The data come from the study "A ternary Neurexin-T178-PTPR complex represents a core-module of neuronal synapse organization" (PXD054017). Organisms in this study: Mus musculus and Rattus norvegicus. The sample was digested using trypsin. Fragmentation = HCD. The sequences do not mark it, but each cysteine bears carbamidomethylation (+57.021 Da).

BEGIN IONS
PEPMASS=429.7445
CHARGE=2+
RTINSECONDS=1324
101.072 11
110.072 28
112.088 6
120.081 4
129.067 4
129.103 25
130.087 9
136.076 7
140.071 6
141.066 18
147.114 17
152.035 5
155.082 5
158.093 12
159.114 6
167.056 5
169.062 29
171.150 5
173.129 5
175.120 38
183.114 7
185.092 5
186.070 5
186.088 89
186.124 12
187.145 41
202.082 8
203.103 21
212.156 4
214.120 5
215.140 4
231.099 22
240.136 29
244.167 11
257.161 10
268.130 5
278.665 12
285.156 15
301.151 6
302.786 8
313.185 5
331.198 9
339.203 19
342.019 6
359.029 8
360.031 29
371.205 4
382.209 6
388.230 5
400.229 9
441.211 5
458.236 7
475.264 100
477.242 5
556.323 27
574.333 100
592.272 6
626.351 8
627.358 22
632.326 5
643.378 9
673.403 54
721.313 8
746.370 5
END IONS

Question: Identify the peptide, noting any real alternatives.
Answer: ANVVSNVR
Probability correct: 99%

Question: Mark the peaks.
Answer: 175.12: y1, 388.23: y3, 475.26: y4, 574.33: y5, 673.40: y6, 186.09: b2, 285.16: b3, 371.21: y3-NH3, 458.24: y4-NH3, 556.32: y5-H2O, 278.67: y5-H2O++, 169.06: b2-NH3, 268.13: b3-NH3, 158.09: a2, 257.16: a3, 186.12: int(NV-CO), 202.08: int(SN), 214.12: int(NV), 301.15: int(VSN), 112.09: imm. R-NH3

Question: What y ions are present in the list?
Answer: y1, y3, y4, y5 and y6.